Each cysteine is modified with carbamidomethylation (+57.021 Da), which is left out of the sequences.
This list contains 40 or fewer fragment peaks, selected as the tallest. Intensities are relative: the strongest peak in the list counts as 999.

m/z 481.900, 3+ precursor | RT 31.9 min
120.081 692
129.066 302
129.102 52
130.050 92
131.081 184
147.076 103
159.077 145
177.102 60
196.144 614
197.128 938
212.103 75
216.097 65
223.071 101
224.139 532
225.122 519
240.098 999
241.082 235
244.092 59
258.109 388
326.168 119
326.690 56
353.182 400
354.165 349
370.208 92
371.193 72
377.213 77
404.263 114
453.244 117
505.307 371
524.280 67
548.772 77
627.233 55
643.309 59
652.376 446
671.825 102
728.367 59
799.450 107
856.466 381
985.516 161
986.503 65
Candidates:
#1 TGGNEEGFFTTRK (99%)
Mods: none
Formula: C62H94N18O22
Intensity explained: 32%
Bonds covered: 9 of 12
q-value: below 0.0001
Taxon: Homo sapiens
Precursor neutral mass: 1442.678 Da
Peak labels:
120.081 → immonium F
129.102 → y1-H2O
131.081 → a2
159.077 → b2
216.097 → b3
326.690 → y5 2+
404.263 → y3
505.307 → y4
548.772 → y9-H2O 2+
627.233 → b7-H2O
643.309 → y11 2+
652.376 → y5
671.825 → y12 2+
799.450 → y6
856.466 → y7
985.516 → y8

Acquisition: Sample origin: Homo sapiens. The sample: material: L-PRF conditioned medium; extract: conditioned medium, 3 kDa ultrafiltration. Cleaved with trypsin. Setup: LTQ Orbitrap Elite, HCD.